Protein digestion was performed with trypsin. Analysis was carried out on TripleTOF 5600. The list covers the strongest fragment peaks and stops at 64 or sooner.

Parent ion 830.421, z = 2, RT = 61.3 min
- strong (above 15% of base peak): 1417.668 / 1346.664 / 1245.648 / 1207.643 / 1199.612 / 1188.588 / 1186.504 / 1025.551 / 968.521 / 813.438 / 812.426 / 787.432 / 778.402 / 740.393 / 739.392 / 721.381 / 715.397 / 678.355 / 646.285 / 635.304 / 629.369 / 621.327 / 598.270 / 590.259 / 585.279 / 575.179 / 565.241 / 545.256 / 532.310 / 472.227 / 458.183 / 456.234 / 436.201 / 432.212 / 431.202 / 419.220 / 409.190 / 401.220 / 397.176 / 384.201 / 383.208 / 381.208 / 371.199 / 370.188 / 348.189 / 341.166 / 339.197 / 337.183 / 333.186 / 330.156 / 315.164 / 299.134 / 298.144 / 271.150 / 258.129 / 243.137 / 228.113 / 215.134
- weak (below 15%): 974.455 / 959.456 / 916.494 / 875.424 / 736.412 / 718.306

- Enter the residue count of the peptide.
  A total of 16 residues.

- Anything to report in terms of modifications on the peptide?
  No reportable modification.

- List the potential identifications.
  IEATGYGPNQPIASNK - very high

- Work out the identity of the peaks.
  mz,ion
348.189,y3
419.220,y4
532.310,y5
629.369,y6
968.521,y9
1025.551,y10
1188.588,y11
1346.664,y13
243.137,b2
635.304,b6
401.220,y4-H2O
740.393,y7-NH3

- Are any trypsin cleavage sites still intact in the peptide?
  It has none.

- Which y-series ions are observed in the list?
  y3, y4, y5, y6, y9, y10, y11 and y13.

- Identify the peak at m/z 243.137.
  Identity of m/z 243.137: b2 - the first 2 residues (IE), charge 1+.

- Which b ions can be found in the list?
  b2 and b6.